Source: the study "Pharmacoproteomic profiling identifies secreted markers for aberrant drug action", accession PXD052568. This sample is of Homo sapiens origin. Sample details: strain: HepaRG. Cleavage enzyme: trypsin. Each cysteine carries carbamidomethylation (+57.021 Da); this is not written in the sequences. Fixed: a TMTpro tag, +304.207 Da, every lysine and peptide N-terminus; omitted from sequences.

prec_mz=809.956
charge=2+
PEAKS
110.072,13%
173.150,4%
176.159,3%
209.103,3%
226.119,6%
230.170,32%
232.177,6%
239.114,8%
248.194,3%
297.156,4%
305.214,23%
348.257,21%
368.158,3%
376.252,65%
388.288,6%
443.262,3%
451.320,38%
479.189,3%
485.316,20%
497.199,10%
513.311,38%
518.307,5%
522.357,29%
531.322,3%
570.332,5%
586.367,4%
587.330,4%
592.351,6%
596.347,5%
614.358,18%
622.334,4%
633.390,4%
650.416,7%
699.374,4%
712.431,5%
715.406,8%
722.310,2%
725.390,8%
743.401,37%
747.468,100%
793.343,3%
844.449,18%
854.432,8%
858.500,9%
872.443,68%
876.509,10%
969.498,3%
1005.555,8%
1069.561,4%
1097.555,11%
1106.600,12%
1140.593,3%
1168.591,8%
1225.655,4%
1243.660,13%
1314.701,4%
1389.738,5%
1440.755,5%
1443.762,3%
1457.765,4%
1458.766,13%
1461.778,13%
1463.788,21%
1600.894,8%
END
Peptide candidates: {"AHTEEPQAK": 0.99}
Formula: C58[13C]14H117N15[15N]4O22 | Calculated monoisotopic mass: 1617.8972 Da | Cleavages seen: 8 of 8 | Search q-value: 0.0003 | Protein match: Zinc phosphodiesterase ELAC protein 2 (ELAC2, Q9BQ52) | Location: 813-821 | Organism: Homo sapiens | Neutral mass: 1617.897 Da | Stretches of unproven order: none
Annotation: {"451.320": "y1", "522.357": "y2", "650.416": "y3", "747.468": "y4", "876.509": "y5", "1005.555": "y6", "1106.600": "y7", "1243.660": "y8", "622.334": "y8^2", "376.252": "b1", "513.311": "b2", "614.358": "b3", "743.401": "b4", "872.443": "b5", "969.498": "b6", "1097.555": "b7", "1168.591": "b8", "633.390": "y3-NH3", "858.500": "y5-H2O", "1225.655": "y8-H2O", "596.347": "b3-H2O", "725.390": "b4-H2O", "854.432": "b5-H2O", "348.257": "a1", "485.316": "a2", "586.367": "a3", "715.406": "a4", "844.449": "a5", "1069.561": "a7", "1140.593": "a8", "226.119": "PQ internal", "239.114": "HT internal", "297.156": "PQA internal", "368.158": "HTE internal", "497.199": "HTEE internal", "110.072": "imm H", "305.214": "cleaved tag"}